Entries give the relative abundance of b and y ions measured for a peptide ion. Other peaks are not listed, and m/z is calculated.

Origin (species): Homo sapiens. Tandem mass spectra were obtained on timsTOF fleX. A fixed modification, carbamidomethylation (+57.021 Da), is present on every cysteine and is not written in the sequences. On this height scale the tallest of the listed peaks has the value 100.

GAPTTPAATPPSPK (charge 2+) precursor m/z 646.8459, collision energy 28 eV
428.214 77 b5
428.250 56 y4
525.303 83 y5
596.304 48 b7
626.351 17 y6
667.341 38 b8
865.441 42 b10
865.478 100 y9
966.525 29 y10
1067.573 14 y11

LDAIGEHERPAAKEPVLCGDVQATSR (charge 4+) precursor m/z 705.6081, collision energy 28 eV
300.155 58 b3
363.199 75 y3
434.236 97 y4
511.257 78 b9^2
553.767 94 y10^2
562.294 39 y5
661.363 100 y6
759.389 82 b14^2
776.390 78 y7
833.411 35 y8
857.450 65 b16^2
913.992 84 b17^2
993.442 55 y9
1080.031 49 b20^2
1106.526 43 y10
1129.565 58 b21^2

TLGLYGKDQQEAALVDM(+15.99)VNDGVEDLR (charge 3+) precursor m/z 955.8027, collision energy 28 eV
532.273 34 y4
733.424 71 b7
744.888 46 b14^2
745.861 100 y13^2
794.422 58 b15^2
803.389 62 y7
1104.568 16 b10
1278.563 17 y11
1346.145 50 b25^2

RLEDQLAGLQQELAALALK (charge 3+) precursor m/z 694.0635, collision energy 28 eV
442.235 66 b8^2
478.792 72 y9^2
498.777 65 b9^2
515.355 64 y5
586.392 81 y6
599.364 67 y11^2
626.836 87 b11^2
627.874 46 y12^2
642.321 40 b5
663.393 97 y13^2
691.357 81 b12^2
699.476 41 y7
755.405 45 b6
826.442 43 b7
828.519 53 y8
875.478 100 b16^2
883.463 53 b8
956.578 51 y9
996.547 76 b9
1084.636 34 y10
1124.606 38 b10

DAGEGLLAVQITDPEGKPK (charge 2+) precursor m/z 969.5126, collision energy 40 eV
429.282 97 y4
430.157 51 b5
543.241 58 b6
655.377 72 y6
656.325 77 b7
727.362 70 b8
770.404 39 y7
826.430 95 b9
871.452 54 y8
984.536 64 y9
1067.573 66 b11
1112.595 32 y10
1211.663 32 y11
1282.700 100 y12
1380.701 12 b14
1565.890 43 y15

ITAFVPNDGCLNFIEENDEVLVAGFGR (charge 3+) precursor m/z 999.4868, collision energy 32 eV
232.140 35 y2
379.209 47 y3
433.245 41 b4
436.230 100 y4
507.267 41 y5
532.313 71 b5
588.804 27 y11^2
606.336 69 y6
653.325 17 y12^2
717.847 52 y13^2
719.420 28 y7
818.488 12 y8
858.436 28 b8
904.944 34 y16^2
947.531 18 y9
1041.502 41 y18^2
1075.488 20 b10
1127.526 19 y20^2
1188.572 26 b11
1233.074 17 y22^2
1282.608 31 y23^2
1302.615 32 b12
1305.643 36 y12
1434.686 14 y13

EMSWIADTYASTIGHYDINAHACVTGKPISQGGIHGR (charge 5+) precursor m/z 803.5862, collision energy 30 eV
348.122 38 b3
534.202 39 b4
539.305 28 y5
603.839 46 y12^2
647.286 75 b5
724.385 40 y7
783.912 100 y15^2
811.417 44 y8
833.350 59 b7
1273.127 43 y24^2

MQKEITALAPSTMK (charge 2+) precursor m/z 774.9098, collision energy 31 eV
260.106 73 b2
379.201 80 y3
517.244 100 b4
563.286 73 y5
630.328 76 b5
634.323 44 y6
731.376 42 b6
747.407 21 y7
802.413 30 b7
818.444 38 y8
915.497 13 b8
919.492 87 y9
986.534 55 b9
1032.576 57 y10
1161.618 24 y11
1289.713 64 y12

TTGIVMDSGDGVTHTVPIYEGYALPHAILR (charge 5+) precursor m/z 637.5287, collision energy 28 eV
353.722 56 y6^2
373.208 29 b4
445.782 58 y8^2
472.277 43 b5
472.324 16 y4
527.314 6 y9^2
555.825 61 y10^2
603.317 6 b6
609.383 68 y5
620.346 25 y11^2
701.878 18 y12^2
706.436 48 y6
718.344 31 b7
736.838 27 b15^2
758.420 43 y13^2
786.372 100 b16^2
806.946 57 y14^2
819.520 28 y7
834.898 7 b17^2
856.480 43 y15^2
890.557 29 y8
891.441 49 b18^2
975.533 22 y17^2
1053.620 25 y9

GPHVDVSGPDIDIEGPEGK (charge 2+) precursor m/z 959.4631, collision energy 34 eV
430.230 95 y4
506.236 41 b5
616.294 72 y6
749.358 35 b8
961.437 53 b10
1074.521 21 b11
1313.622 100 y13
1527.717 51 y15

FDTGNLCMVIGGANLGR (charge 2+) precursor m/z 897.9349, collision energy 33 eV
345.224 81 y3
364.150 36 b3
421.172 100 b4
459.267 48 y4
530.305 59 y5
587.326 75 y6
644.347 52 y7
648.299 61 b6
757.432 41 y8
856.500 84 y9
939.370 26 b8
1038.438 9 b9
1147.571 48 y11
1151.522 25 b10
1208.544 9 b11
1260.655 9 y12

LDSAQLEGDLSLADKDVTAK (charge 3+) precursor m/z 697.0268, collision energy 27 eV
229.118 42 b2
319.198 26 y3
515.246 76 b5
580.830 61 y11^2
666.854 49 y13^2
731.375 52 y14^2
776.415 20 y7
787.917 84 y15^2
847.452 46 y8
851.947 70 y16^2
887.465 100 y17^2
930.981 50 y18^2
988.495 75 y19^2
1332.701 67 y13